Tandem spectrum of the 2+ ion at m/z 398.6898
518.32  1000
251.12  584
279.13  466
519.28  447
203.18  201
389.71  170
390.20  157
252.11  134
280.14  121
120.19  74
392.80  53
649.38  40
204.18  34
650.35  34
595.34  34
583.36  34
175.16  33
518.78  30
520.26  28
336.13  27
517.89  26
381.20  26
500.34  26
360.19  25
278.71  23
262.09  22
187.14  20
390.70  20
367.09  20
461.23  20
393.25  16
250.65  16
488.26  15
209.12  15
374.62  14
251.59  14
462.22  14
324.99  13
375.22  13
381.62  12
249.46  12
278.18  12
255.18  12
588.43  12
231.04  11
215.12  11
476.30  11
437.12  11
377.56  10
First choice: FMGTNAR
Conf.: 99%
Theoretical neutral mass: 795.3698 Da
Error: -5.9 ppm
Matched intensity: 57%
Protein: Nodulation protein E (AB1Y20_014637, A0AB34IBD7)
Position in protein: 108-114
Protein's organism: Prymnesium parvum
Order not fixed by the main ion series: N5-A6
Peaks accounted for: 518.32 [y5], 251.12 [a2], 279.13 [b2], 389.71 [p-H2O^2+], 649.38 [y6], 175.16 [y1], 336.13 [b3], 500.34 [y5-H2O], 360.19 [y3], 461.23 [y4]

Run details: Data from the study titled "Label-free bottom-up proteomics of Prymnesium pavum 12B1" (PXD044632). The sample originates from Prymnesium parvum. Experimental condition: strain: 12B1; material: lyophilized cell pellet; extract: tryptic peptides (urea/SDS lysate). The peptides come from proteins digested with trypsin. MS2 spectra: CID, acquired on Orbitrap Fusion. The fragment scans are low resolution (about ±0.5 m/z).